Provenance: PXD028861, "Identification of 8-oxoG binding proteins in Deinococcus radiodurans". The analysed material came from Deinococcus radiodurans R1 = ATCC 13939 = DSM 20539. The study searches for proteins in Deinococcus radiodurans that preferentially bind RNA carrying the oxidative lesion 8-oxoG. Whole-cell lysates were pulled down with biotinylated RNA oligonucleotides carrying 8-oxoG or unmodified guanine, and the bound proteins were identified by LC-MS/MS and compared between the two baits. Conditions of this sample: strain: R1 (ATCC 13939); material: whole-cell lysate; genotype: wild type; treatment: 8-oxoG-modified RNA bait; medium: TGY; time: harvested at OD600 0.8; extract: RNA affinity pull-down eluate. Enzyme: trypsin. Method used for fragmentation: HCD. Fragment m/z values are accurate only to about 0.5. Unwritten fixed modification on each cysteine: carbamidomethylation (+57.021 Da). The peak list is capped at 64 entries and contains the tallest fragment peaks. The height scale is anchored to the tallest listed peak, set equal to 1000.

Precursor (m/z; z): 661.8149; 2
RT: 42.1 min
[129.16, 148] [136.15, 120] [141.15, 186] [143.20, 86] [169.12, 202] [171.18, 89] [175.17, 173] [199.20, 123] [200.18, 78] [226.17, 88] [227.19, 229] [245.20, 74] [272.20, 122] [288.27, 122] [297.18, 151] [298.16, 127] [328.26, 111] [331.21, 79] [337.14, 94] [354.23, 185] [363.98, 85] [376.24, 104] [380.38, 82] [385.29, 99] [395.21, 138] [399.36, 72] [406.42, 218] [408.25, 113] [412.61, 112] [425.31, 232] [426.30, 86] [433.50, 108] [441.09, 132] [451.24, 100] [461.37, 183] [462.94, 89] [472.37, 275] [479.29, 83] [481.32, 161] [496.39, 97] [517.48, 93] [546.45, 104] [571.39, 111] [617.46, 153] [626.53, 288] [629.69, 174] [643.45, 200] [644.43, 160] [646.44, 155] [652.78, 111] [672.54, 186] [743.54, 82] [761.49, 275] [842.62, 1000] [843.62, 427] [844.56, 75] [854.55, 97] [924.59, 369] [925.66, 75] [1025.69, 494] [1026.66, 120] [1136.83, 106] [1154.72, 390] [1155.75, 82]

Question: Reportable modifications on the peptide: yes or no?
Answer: Modifications to report: none.

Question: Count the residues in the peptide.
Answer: It has 11 residues.

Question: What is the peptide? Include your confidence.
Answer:
- APETYDEQLTR	0.99

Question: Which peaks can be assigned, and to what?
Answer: {"immonium Y": 136.15, "a2": 141.15, "b2": 169.12, "y1": 175.17, "b4": 399.36, "y7++": 462.94, "y4": 517.48, "y10++": 626.53, "y5": 646.44, "prec-H2O++": 652.78, "y6": 761.49, "y7": 924.59, "y7 M+1": 925.66, "y8": 1025.69, "y8 M+1": 1026.66, "y9": 1154.72, "y9 M+1": 1155.75}

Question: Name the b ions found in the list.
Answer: b2 and b4.

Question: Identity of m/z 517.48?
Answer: m/z 517.48 is y4: the last 4 residues (QLTR), charge 1+.

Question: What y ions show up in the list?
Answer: y1, y4, y5, y6, y7, y8, y9 and y10.